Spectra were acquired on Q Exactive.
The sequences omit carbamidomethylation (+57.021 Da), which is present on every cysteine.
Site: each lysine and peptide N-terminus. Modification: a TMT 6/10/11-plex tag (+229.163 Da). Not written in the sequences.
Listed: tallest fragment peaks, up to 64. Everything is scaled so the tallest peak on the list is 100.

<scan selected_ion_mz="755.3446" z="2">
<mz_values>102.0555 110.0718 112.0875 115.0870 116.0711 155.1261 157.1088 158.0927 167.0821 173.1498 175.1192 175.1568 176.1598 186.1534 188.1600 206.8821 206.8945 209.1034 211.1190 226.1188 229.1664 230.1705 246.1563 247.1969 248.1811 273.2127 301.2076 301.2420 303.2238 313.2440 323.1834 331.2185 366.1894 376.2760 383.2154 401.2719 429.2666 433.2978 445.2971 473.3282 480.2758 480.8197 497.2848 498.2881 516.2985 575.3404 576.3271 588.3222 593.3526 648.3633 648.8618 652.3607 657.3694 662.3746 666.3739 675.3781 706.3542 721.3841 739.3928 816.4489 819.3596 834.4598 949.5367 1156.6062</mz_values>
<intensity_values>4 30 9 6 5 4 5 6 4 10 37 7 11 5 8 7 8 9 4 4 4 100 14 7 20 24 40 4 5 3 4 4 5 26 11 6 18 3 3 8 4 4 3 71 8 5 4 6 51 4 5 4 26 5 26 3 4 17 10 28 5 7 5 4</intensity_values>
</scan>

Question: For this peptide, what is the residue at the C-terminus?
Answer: R, arginine.

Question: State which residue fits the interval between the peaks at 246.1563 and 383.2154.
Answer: gap=137.0591; residue=histidine (H); residue mass=137.0589

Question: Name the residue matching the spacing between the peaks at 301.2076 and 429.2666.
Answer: A gap of 128.0590 fits glutamine (Q), residue mass 128.0586.

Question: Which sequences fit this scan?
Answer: AQS[Phospho]PGS[Phospho]PLHAR
Confidence in the match: 0.99

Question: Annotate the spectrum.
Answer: y1 = 175.12; y2 = 246.16; y3 = 383.22; y5 = 593.35; b1 = 301.21; b2 = 429.27; y1-18 = 157.11; y1-17 = 158.09; y3-17 = 366.19; y5-17 = 576.33; y6-98 = 662.37; y8-98 = 816.45; b3-98 = 498.29; b5-98 = 652.36; b6-98 = 819.36; a1 = 273.21; a2 = 401.27; prec-98(2+) = 706.35; internal-HA = 209.10; immonium H = 110.07; immonium R-17 = 112.09; cleaved tag = 230.17

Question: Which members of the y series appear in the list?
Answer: y1, y2, y3 and y5.

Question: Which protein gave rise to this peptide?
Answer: Protein Shroom2 (SHROOM2, Q13796), residues 1034 to 1044.